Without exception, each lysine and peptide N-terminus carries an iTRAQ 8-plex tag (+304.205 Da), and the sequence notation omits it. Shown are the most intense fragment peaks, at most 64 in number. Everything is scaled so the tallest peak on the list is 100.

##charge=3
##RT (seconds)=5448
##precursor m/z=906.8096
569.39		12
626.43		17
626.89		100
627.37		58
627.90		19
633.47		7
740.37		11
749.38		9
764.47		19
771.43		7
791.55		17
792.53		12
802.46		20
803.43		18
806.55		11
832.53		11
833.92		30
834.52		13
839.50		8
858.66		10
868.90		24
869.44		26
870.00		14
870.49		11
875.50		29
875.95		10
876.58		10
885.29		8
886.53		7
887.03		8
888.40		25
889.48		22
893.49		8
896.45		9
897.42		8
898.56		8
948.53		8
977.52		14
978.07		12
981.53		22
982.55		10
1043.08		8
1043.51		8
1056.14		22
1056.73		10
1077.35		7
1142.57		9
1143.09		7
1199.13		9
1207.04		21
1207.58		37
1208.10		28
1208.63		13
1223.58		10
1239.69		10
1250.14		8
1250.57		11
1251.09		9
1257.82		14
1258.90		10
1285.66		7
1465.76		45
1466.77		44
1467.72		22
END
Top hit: EKDRDPEAQFEMPYVVR selected as M+1
Confidence: 0.90
Monoisotopic mass: 2716.4104 Da; Matched intensity: 35%; Bond coverage: 9 of 16; Stretches of unproven order: K2-D3, P6-E7, A8-Q9, P13-R17
Assignments:
mz,ion
569.39,b4++
626.89,b5++
633.47,y5+
764.47,y6+
839.50,b9++
868.90,y14++
875.50,y7-H2O+
893.49,y7+
977.52,b11++
981.53,b3+
982.55,b3+ 13C
1043.51,b12++
1142.57,y16++
1239.69,y10+
1465.76,y12+
1466.77,y12+ 13C

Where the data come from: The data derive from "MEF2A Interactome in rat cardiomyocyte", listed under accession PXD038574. Source organism: Rattus norvegicus. Affinity purification of Flag-tagged MEF2A from primary neonatal rat cardiomyocytes was used to define the MEF2A interactome. Anti-Flag magnetic bead IP, acidic elution, trypsin digestion, iTRAQ 6-plex labelling, pooled, C18 desalting and high-pH reversed-phase fractionation; nano-LC C18 on Orbitrap Fusion with SPS-MS3 quantification. Recorded for this sample: strain: Sprague Dawley; material: primary neonatal cardiomyocytes; treatment: anti-Flag immunoprecipitation; medium: DMEM/F12 with 10% fetal bovine serum; mixed conditions: 3 Flag-MEF2A transfected and 3 non-transfected control IPs. Cleavage enzyme: trypsin. How were the spectra acquired? On Orbitrap Fusion, using CID. MS2 resolution: low (0.5 m/z tolerance).